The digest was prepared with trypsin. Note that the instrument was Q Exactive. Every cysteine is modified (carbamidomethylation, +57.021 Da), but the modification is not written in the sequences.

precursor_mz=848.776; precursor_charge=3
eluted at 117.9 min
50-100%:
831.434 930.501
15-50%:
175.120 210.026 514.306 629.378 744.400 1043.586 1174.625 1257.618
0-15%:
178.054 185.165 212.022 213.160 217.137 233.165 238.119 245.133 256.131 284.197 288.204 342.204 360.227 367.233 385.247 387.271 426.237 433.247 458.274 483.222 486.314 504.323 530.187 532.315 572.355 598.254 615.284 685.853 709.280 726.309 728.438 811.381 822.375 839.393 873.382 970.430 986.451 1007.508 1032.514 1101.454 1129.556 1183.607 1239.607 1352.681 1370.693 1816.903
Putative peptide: LVATFPVGNDDQIMLVSDGGQVIR
Match probability: 0.99
Chemical formula: C111H182N30O36S
Monoisotopic mass: 2543.3054 Da
Explained intensity: 79%
Bonds covered: 17 of 23
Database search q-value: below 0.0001
Peak identities: 175.120 y1, 185.165 a2, 213.160 b2, 217.137 int(IM-CO), 245.133 int(IM), 284.197 b3, 288.204 y2, 367.233 b4-H2O, 385.247 b4, 387.271 y3, 483.222 int(PVGND), 504.323 a5, 514.306 b5-H2O, 532.315 b5, 572.355 y5, 629.378 b6, 728.438 b7, 744.400 y7, 831.434 y8, 930.501 y9, 1043.586 y10, 1129.556 b11, 1174.625 y11, 1239.607 b12-H2O, 1257.618 b12, 1352.681 b13-H2O, 1370.693 b13, 1816.903 y17